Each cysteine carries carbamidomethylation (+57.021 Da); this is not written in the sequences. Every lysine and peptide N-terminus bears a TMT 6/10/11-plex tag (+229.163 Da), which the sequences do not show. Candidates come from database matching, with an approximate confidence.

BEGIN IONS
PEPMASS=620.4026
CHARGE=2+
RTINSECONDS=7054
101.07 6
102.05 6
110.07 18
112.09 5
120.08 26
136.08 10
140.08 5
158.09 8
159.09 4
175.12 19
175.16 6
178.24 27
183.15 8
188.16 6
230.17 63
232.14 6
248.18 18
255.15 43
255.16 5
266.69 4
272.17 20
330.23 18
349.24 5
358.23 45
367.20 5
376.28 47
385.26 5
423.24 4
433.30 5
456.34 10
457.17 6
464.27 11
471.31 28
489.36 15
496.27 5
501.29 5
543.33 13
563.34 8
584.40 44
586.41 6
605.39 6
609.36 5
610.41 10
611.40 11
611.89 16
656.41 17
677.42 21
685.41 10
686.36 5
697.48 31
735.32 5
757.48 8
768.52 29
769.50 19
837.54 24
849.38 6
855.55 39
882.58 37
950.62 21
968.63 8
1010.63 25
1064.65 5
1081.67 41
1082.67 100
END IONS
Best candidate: QLLLASLPR
Assignment confidence: 99%
Alternatives: none found
Modified residues: only the fixed ones
Formula: C54[13C]4H103N14[15N]O14
Error: -0.6 ppm
Matched intensity: 52%
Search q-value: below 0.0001
Measured neutral mass: 1238.791 Da
Residues whose order the peaks leave open: none
Matched peaks:
175.12 → y1
272.17 → y2
385.26 → y3
543.33 → y5
656.41 → y6
769.50 → y7
882.58 → y8
358.23 → b1
471.31 → b2
584.40 → b3
697.48 → b4
768.52 → b5
855.55 → b6
968.63 → b7
158.09 → y1-NH3
255.15 → y2-NH3
837.54 → b6-H2O
950.62 → b7-H2O
330.23 → a1
611.40 → precursor-H2O²⁺
611.89 → precursor-NH3²⁺
101.07 → Imm-Q
112.09 → Imm-R-NH3
230.17 → tag ion

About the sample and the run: Material from Felis catus was analysed. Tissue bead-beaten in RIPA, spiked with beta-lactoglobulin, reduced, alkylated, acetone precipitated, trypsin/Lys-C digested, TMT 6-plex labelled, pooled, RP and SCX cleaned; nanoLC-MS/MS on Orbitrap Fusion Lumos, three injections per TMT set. Sample conditions: material: kidney cortex. Peptides were produced with trypsin as the protease. Source instrument: Orbitrap Fusion Lumos.